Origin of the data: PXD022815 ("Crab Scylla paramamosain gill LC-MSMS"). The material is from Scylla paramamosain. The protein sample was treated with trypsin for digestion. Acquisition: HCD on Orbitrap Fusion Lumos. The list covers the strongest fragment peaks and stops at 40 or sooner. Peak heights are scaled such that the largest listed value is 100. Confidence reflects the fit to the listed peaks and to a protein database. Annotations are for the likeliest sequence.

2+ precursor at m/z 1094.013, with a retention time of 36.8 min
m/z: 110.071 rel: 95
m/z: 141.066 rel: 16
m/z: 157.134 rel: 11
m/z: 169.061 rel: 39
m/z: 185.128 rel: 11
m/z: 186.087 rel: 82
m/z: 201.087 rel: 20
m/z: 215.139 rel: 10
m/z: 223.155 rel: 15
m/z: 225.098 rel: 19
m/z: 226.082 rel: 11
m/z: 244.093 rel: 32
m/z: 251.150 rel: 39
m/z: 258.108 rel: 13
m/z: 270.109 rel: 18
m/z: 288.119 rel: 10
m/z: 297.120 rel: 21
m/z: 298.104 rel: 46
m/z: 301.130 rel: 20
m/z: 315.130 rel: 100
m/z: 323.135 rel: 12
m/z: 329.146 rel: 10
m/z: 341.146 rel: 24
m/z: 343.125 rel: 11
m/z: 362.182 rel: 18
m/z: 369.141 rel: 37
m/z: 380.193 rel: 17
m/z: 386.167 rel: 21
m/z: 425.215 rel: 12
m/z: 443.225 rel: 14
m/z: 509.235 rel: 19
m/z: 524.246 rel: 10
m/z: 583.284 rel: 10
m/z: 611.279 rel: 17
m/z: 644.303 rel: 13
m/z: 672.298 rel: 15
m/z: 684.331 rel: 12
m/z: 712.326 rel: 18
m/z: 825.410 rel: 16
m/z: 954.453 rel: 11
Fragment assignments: 443.225 -> y4; 186.087 -> b2; 315.130 -> b3; 386.167 -> b4; 425.215 -> y4-H2O; 169.061 -> b2-NH3; 297.120 -> b3-H2O; 298.104 -> b3-NH3; 369.141 -> b4-NH3; 583.284 -> b6-NH3; 157.134 -> int(AL-CO); 185.128 -> int(AL); 201.087 -> int(EA); 215.139 -> int(LT); 223.155 -> int(LH-CO); 225.098 -> int(HS); 226.082 -> int(NE-H2O); 244.093 -> int(NE); 251.150 -> int(LH); 301.130 -> int(YH); 362.182 -> int(ELH-H2O); 380.193 -> int(ELH); 509.235 -> int(HLEE); 110.071 -> H immonium
Sequence: ANEALTSGSELHLEEYHSSL, 0.60; none of these, 0.40